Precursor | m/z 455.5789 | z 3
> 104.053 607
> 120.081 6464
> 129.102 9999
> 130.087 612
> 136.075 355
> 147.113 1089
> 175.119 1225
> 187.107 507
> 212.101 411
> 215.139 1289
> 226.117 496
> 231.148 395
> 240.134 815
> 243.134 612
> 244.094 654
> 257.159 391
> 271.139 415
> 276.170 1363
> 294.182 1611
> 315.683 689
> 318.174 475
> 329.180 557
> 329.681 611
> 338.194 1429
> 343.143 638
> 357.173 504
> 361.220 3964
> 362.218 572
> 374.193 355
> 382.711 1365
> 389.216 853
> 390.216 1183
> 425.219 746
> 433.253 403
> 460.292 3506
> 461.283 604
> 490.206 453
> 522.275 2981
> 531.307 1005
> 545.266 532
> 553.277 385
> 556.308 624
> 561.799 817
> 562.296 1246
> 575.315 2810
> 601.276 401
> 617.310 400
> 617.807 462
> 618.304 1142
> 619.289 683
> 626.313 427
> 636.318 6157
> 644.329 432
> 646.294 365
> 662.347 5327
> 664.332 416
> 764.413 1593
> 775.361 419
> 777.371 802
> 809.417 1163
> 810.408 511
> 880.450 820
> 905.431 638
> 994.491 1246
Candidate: IEKNAFSDVSVR [99%]
Chemical formula: C59H97N17O20
Share of listed intensity explained: 40%
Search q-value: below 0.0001
Source protein: Metal dependent phosphohydrolase (Amuc_0264, B2UMF8)
Precursor neutral mass: 1363.715 Da
Peak assignments:
175.12 y1
361.22 y3
460.29 y4
575.32 y5
662.35 y6
809.42 y7
880.45 y8
994.49 y9
561.80 y10²⁺
626.31 y11²⁺
243.13 b2
556.31 b5
905.43 b8
257.16 y2-NH3
644.33 y6-H2O
617.31 y11-H2O²⁺
617.81 y11-NH3²⁺
215.14 a2
187.11 VS internal
120.08 F immonium
Further peaks fit a co-eluting peptide: FKNPMFK, 2+, precursor 456.24. Ions: y1 147.11, b2 276.17, y2 294.18, b3 390.22, y3 425.22, y4 522.28, b5 618.30, y5 636.32, y6 764.41

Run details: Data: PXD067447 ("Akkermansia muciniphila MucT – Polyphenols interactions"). Sample: Akkermansia muciniphila ATCC BAA-835. Experimental condition: strain: MucT (ATCC BAA-835); material: cells; medium: basal medium; treatment: vehicle control; time: 21 h. Digest: trypsin. Run on Orbitrap Exploris 480, fragmented with HCD.